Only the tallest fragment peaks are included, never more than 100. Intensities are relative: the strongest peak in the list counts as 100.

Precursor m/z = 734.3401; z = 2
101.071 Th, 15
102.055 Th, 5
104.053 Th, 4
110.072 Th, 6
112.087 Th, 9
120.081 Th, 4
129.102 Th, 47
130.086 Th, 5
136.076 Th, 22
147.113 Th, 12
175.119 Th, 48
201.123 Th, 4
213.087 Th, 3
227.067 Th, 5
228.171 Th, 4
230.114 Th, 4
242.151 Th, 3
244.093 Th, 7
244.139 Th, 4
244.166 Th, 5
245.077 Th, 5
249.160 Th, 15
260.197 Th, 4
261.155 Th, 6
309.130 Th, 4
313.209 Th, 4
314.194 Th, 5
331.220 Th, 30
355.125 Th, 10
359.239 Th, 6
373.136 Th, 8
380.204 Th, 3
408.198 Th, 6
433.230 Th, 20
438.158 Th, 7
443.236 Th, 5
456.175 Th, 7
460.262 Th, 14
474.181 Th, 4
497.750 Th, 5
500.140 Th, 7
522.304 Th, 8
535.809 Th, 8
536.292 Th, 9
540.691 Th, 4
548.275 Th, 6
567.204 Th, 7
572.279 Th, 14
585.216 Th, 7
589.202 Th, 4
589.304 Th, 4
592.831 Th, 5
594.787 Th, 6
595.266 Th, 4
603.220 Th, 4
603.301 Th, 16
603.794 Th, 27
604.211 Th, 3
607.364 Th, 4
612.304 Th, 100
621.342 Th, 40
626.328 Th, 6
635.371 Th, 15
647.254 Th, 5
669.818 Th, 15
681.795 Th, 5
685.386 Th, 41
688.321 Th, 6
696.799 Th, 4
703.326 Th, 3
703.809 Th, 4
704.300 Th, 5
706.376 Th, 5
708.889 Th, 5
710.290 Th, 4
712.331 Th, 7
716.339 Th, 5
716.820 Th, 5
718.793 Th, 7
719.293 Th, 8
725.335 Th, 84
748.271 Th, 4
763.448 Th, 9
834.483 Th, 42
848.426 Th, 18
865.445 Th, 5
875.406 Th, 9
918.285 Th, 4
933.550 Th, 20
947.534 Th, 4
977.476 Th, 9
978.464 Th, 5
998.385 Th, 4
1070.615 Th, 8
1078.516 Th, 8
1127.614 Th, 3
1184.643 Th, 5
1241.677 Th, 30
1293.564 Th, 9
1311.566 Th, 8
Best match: EDQTEYLEERR
Confidence: high, 99%
Other contenders: -
Modified residues: none
Chemical formula: C60H94N18O25
Share of listed intensity explained: 50%
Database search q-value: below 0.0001
Order not shown by the fragments: Y6-L7
Fragment assignments:
175.119,y1
331.220,y2
460.262,y3
589.304,y4
865.445,y6
433.230,y6^2
497.750,y7^2
548.275,y8^2
612.304,y9^2
669.818,y10^2
245.077,b2
373.136,b3
474.181,b4
603.220,b5
1293.564,b10
313.209,y2-H2O
314.194,y2-NH3
443.236,y3-NH3
572.279,y4-NH3
848.426,y6-NH3
977.476,y7-NH3
1078.516,y8-NH3
603.301,y9-H2O^2
603.794,y9-NH3^2
227.067,b2-H2O
355.125,b3-H2O
456.175,b4-H2O
585.216,b5-H2O
748.271,b6-H2O
102.055,a1
725.335,p-H2O^2
230.114,internal QT
244.093,internal DQ
101.071,Q immonium
112.087,R-NH3 immonium
136.076,Y immonium
Likely interfering peptide: VKGGGHVAQIYAIR [z=2] - b2 228.171, y3 359.239, y4 522.304, b6 536.292, y6 763.448, y7 834.483, y8 933.550, y9 1070.615, y12 1241.677

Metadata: Organisms in this study: Homo sapiens and Mus musculus. Proteolysis was carried out with trypsin. The peptides were measured on Q Exactive.